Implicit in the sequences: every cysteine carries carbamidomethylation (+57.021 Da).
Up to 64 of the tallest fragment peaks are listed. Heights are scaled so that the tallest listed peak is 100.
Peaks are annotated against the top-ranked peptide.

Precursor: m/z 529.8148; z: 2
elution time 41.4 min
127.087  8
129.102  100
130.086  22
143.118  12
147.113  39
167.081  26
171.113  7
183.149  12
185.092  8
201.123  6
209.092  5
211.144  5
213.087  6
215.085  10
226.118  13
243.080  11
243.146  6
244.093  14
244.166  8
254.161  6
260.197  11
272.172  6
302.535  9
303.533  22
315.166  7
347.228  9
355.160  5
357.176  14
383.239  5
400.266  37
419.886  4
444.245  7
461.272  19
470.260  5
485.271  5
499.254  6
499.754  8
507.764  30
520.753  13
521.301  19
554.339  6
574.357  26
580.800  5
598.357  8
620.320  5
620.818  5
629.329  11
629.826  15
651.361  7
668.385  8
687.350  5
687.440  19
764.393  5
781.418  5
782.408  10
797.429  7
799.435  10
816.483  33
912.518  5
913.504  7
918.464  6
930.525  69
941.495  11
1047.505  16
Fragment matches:
m/z 129.102: y1-H2O
m/z 930.525: y8
m/z 147.113: y1
m/z 816.483: y7
m/z 574.357: y5
m/z 130.086: y1-NH3
m/z 461.272: y4
m/z 521.301: p-NH3^2+
m/z 687.440: y6
m/z 357.176: internal NEI
m/z 226.118: b2-NH3
m/z 260.197: y2
m/z 782.408: b7-NH3
m/z 799.435: b7
m/z 347.228: y3
m/z 598.357: b5
m/z 444.245: y4-NH3
m/z 913.504: y8-NH3
m/z 315.166: internal INS
m/z 243.146: b2
m/z 912.518: b8
m/z 355.160: b3-NH3
m/z 485.271: b4
m/z 781.418: b7-H2O
m/z 470.260: internal NEII
Top hit: KNEIINSLK
Reliability: 99%
PTMs: none
Chemical formula: C46H83N13O15
Theoretical neutral mass: 1057.6132 Da
Precursor error: +1.8 ppm
Share of listed intensity explained: 54%
Bonds covered: 8 of 8
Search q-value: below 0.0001
Species: Trichoplusia ni
Stretches of unproven order: none

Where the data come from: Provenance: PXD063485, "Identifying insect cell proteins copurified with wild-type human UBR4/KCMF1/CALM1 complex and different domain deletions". Taxon: Trichoplusia ni. Experimental condition: strain: High Five cells; material: purified recombinant human UBR4/KCMF1/CALM1 complex with copurified insect proteins; extract: HisTrap affinity and size-exclusion purification. Digest: trypsin. Instrument and fragmentation method: Orbitrap Exploris 480, HCD.